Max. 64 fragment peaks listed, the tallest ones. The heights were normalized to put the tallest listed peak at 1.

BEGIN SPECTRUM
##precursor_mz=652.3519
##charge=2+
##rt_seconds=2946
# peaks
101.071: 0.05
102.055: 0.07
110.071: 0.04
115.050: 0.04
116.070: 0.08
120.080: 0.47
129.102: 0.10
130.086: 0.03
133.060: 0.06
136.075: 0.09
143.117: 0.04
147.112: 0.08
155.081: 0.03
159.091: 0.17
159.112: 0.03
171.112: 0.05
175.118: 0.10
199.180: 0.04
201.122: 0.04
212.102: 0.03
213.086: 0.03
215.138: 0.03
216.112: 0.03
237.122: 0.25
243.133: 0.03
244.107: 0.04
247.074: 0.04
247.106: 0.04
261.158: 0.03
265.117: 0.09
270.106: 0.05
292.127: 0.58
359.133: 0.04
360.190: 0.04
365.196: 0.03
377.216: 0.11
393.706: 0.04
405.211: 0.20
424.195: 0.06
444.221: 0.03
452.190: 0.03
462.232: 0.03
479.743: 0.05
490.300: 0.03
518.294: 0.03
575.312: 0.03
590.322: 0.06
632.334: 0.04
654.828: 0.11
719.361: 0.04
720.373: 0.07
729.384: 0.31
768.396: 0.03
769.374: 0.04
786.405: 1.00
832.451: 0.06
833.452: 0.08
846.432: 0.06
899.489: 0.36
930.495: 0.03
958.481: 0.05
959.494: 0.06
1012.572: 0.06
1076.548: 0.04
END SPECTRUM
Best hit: AVAYLNVDSPVR (99%)
Chemical formula: C58H94N16O18
Share of listed intensity explained: 37%
Protein match: glutamate carboxypeptidase II (LOC116292985, A0A6P8HIJ9)
Order not shown by the fragments: A1-V2, A3-Y4, V7-D8, S9-V11
Fragment assignments:
m/z 136.075: imm(Y)
m/z 143.117: a2
m/z 171.112: b2
m/z 175.118: y1
m/z 377.216: a4
m/z 393.706: y7^2+
m/z 405.211: b4
m/z 462.232: internal AYLN
m/z 490.300: a5
m/z 518.294: b5
m/z 632.334: b6
m/z 768.396: y7-H2O
m/z 769.374: y7-NH3
m/z 786.405: y7
m/z 846.432: b8
m/z 899.489: y8

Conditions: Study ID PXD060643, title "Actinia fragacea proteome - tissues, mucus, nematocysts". The biological material was derived from Actinia fragacea. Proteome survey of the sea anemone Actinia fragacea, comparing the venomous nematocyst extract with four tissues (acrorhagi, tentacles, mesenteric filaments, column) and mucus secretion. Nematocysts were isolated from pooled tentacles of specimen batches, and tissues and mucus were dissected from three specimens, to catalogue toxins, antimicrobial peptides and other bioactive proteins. The sample: extract: SDT buffer protein extract, trypsin digest. Digested with trypsin. Spectra were recorded on Q Exactive HF using HCD fragmentation.